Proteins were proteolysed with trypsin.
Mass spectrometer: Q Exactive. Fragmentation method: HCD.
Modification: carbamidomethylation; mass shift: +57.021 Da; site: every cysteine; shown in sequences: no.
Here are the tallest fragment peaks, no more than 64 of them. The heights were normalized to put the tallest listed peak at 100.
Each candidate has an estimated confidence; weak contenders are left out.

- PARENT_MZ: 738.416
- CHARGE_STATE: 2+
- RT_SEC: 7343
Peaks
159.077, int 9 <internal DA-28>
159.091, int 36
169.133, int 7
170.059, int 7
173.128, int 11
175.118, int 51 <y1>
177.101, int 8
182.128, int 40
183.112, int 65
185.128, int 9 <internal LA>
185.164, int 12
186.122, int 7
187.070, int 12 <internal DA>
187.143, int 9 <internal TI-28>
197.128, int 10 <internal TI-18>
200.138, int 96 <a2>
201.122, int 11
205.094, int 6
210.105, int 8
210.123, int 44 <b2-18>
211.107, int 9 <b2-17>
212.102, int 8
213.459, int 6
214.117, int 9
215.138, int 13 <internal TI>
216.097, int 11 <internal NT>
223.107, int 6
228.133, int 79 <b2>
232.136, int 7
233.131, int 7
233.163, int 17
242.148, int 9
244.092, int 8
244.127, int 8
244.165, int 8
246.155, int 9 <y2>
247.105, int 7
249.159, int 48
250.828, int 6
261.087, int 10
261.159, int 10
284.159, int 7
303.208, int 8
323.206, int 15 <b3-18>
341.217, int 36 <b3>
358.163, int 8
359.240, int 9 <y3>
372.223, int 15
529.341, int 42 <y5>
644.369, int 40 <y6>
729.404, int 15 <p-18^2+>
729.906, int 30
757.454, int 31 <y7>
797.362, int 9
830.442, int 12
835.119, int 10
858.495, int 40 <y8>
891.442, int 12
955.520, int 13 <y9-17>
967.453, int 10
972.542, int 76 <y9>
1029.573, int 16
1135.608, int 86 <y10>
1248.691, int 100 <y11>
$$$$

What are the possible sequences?
QVLYNTIDAVLAR
Certainty: almost certain

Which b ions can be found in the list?
b2 and b3.

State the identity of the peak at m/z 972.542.
mz=972.542; ion=y9; description=the last 9 residues (NTIDAVLAR), charge 1+